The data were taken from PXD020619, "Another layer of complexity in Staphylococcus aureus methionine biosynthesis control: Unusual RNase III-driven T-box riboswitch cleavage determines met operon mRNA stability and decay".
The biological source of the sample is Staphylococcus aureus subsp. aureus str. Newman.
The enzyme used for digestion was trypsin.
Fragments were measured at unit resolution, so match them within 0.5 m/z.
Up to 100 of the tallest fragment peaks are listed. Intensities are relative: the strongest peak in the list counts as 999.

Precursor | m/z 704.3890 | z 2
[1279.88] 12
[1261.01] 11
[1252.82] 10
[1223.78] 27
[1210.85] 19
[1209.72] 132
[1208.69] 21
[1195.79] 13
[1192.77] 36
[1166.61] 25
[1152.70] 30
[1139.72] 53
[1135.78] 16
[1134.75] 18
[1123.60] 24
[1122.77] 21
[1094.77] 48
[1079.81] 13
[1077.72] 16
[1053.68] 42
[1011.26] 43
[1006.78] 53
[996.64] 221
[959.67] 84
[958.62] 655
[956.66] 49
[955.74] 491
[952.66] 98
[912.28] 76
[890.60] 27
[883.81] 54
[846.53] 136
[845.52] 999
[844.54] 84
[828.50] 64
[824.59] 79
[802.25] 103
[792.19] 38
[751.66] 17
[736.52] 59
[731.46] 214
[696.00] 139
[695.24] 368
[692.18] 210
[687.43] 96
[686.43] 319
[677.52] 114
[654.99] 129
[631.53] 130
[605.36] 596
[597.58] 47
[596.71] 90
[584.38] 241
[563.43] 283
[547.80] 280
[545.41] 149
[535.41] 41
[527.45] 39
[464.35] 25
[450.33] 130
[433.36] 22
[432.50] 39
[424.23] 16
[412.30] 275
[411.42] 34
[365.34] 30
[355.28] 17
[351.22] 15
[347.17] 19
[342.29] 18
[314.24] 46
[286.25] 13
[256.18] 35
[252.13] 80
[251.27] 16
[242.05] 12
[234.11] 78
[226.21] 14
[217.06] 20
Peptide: VVDK[Label:13C(6)15N(2)]INFGDGVAR[Label:13C(6)15N(4)] (confidence 0.99)
Modified residues: a heavy SILAC label on K4 and a heavy SILAC label on R13
Calculated mass: 1406.7637 Da
Precursor mass error: -0.2 ppm
Matched intensity: 66%
Backbone bonds with an ion: 12 of 12
Species: Staphylococcus aureus
Residues the ladder does not order: none
Annotated peaks: 845.52 y8 | 958.62 y9 | 605.36 y11^2+ | 695.24 p-H2O^2+ | 563.43 b5 | 547.80 y10^2+ | 412.30 y4 | 584.38 y6 | 996.64 b9 | 731.46 y7 | 545.41 b5-H2O | 846.53 y8 13C | 1209.72 y11 | 450.33 b4 | 654.99 y12^2+ | 677.52 b6 | 959.67 y9 13C | 824.59 b7 | 828.50 y8-NH3 | 1094.77 y10 | 314.24 b3 | 1053.68 b10 | 535.41 a5 | 527.45 y5 | 1192.77 y11-NH3 | 256.18 y2 | 1152.70 b11 | 1223.78 b12 | 1210.85 y11 13C | 355.28 y3 | 286.25 a3